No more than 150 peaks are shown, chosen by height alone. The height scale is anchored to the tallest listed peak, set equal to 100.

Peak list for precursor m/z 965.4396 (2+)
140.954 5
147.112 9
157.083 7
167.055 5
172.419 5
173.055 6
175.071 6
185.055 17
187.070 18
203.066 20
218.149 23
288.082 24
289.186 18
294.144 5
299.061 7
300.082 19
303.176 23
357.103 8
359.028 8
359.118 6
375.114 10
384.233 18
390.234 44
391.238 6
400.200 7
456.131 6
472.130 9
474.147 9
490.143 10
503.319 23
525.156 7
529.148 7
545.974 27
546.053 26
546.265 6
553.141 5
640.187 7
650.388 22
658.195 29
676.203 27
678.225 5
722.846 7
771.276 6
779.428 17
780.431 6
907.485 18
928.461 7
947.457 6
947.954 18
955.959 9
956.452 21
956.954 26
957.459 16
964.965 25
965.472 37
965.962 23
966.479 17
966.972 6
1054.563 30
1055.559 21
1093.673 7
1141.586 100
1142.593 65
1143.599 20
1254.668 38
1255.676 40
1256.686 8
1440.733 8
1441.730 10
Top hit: DSDGDGEISFQEFLTAAK
Confidence: confident, 99%
Runners-up: none in contention
Modified residues: none; Monoisotopic mass: 1928.8640 Da; Mass error: +0.4 ppm; Matched intensity: 64%; Cleavages seen: 14 of 17; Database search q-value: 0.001; Measured neutral mass: 1928.865 Da; Peptide ends: one end was not made by the enzyme
Annotated peaks:
147.112 y1
173.055 DG internal
175.071 a2
185.055 b2-18
187.070 GE internal
203.066 b2
218.149 y2
288.082 DGD internal
289.186 y3
300.082 b3-18
357.103 b4-18
359.118 GDGE internal
375.114 b4
390.234 y4
391.238 y4 M+1
472.130 b5-18
490.143 b5
503.319 y5
529.148 b6-18
650.388 y6
658.195 b7-18
676.203 b7
771.276 b8-18
779.428 y7
780.431 y7 M+1
907.485 y8
1054.563 y9
1055.559 y9 M+1
1141.586 y10
1142.593 y10 M+1
1143.599 y10 M+2
1254.668 y11
1255.676 y11 M+1
1256.686 y11 M+2
1440.733 y13
1441.730 y13 M+1

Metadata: Digested with trypsin. Mass spectrometer Q Exactive, fragmentation HCD.